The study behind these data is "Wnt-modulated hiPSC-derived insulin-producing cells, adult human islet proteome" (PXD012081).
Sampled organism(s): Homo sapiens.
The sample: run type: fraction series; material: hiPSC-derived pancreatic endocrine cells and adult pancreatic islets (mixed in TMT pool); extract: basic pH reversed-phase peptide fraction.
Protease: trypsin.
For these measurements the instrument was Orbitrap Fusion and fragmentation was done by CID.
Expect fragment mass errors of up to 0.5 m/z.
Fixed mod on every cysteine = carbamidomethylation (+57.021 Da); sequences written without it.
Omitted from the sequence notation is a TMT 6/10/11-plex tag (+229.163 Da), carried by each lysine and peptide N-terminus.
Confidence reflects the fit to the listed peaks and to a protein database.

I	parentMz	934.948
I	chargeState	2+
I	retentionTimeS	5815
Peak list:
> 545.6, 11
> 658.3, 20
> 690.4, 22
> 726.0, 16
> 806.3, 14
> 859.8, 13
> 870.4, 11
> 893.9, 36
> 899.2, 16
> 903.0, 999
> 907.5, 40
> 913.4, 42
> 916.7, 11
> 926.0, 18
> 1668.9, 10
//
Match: SGGGGLM(+15.99)EEMNAMLAR 0.55
Measured neutral mass: 1867.881 Da
Matched peaks: 806.3 (y7)